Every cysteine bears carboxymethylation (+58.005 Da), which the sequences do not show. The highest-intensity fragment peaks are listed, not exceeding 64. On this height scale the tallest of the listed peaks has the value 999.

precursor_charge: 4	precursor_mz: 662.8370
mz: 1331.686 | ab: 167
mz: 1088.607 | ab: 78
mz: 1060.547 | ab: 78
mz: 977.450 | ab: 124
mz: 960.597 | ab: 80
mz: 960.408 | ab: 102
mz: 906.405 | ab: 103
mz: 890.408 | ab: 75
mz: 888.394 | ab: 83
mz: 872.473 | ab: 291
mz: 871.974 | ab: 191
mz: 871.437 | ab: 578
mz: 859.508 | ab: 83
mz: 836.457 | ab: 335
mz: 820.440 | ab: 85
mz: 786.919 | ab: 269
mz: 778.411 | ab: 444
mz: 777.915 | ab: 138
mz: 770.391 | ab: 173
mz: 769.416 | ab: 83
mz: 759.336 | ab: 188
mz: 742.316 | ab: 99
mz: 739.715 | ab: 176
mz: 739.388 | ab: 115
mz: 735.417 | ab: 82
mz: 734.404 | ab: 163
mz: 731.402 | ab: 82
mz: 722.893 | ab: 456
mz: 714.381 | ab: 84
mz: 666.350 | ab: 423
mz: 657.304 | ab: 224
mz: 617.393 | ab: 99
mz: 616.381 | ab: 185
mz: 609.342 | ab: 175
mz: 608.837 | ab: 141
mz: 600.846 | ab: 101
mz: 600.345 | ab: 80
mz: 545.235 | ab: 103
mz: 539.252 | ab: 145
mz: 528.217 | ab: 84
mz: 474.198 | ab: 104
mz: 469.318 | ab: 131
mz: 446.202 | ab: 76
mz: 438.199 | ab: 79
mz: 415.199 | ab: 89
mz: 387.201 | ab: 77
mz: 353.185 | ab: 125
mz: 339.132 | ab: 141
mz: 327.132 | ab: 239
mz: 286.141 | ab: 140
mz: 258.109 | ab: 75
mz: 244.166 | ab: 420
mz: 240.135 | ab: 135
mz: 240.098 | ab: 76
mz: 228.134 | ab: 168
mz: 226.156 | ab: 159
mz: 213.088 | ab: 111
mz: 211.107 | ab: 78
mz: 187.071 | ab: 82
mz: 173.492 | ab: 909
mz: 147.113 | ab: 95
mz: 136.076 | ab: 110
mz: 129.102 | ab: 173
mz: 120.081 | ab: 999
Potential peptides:
1. EGVFPDNFAVQIN[Deamidated]ELDKDFPKPK [probable]
Error: +0.7 ppm; Matched intensity: 63%; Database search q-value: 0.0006; Species: Homo sapiens; Neutral mass: 2647.319 Da
Peak labels: 147.113 -> y1, 244.166 -> y2, 469.318 -> y4, 616.381 -> y5, 731.402 -> y6, 859.508 -> y7, 608.837 -> y10 2+, 1331.686 -> y11, 666.350 -> y11 2+, 722.893 -> y12 2+, 786.919 -> y13 2+, 836.457 -> y14 2+, 871.974 -> y15 2+, 739.388 -> y19 3+, 187.071 -> b2, 286.141 -> b3, 759.336 -> b7, 906.405 -> b8, 977.450 -> b9, 129.102 -> y1-H2O, 226.156 -> y2-H2O, 714.381 -> y6-NH3, 777.915 -> y13-H2O 2+, 778.411 -> y13-NH3 2+, 415.199 -> b4-H2O, 742.316 -> b7-NH3, 888.394 -> b8-H2O, 960.408 -> b9-NH3, 213.088 -> internal PD, 228.134 -> internal VQ, 327.132 -> internal PDN, 474.198 -> internal FPDN, 545.235 -> internal PDNFA, 120.081 -> imm. F, 609.342 -> y10 2+ 13C, 872.473 -> y15 2+ 13C

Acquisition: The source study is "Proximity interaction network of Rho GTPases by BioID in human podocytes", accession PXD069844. In terms of species, the sample is from Homo sapiens. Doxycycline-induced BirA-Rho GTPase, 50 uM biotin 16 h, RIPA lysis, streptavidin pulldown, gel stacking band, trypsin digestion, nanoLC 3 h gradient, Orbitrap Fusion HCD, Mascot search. Sample conditions: material: immortalized podocytes, streptavidin pulldown; treatment: BioID bait Rac1; genotype: nucleotide-free mutant. The peptides result from digestion with trypsin. For these measurements the instrument was Orbitrap Fusion.